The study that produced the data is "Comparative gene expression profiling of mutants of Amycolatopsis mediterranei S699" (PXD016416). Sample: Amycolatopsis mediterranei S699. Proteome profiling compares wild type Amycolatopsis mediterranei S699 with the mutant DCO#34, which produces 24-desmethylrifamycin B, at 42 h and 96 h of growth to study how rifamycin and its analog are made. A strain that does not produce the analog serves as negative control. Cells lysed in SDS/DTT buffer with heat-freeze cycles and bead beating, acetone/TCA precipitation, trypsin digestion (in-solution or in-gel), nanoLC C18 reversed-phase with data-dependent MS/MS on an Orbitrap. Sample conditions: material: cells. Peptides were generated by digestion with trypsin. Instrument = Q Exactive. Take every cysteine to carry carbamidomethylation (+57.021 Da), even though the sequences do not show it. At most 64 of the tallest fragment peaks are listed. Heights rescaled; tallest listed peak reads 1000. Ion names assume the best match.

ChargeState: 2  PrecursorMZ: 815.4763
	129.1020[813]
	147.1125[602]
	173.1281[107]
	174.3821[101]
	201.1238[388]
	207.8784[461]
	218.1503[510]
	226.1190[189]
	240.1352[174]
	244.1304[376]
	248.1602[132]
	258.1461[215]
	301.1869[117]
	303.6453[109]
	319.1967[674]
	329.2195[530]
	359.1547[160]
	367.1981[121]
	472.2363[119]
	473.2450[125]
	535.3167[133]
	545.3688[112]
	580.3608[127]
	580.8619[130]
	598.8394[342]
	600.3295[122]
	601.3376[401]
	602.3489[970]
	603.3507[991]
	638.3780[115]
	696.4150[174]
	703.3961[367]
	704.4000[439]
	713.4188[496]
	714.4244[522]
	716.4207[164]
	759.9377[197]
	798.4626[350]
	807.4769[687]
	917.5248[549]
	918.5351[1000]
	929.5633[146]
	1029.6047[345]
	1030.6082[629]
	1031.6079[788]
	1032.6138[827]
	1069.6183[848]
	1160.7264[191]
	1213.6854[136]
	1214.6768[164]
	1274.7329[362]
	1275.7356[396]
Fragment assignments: 129.1020 -> y1-H2O; 147.1125 -> y1; 173.1281 -> a2; 201.1238 -> b2; 218.1503 -> y2; 226.1190 -> int(SGV-H2O); 240.1352 -> b3-H2O; 244.1304 -> int(SGV); 258.1461 -> b3; 301.1869 -> y3-H2O; 319.1967 -> y3; 359.1547 -> int(SGVD); 472.2363 -> b5; 600.3295 -> b6; 602.3489 -> y6; 703.3961 -> y7; 713.4188 -> b7; 798.4626 -> y8-H2O; 917.5248 -> y9; 1030.6082 -> y10; 1031.6079 -> y10 M+1; 1032.6138 -> y10 M+2
Match: LSGVDKLTLTPSVTAK, 0.99
Formula: C72H128N18O24
Precursor mass error: +1.9 ppm
Matched intensity: 50%
Cleavages seen: 10 of 15
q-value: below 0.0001
Source protein: Phosphate-binding protein (RAM_46195, A0A9R0P7J7)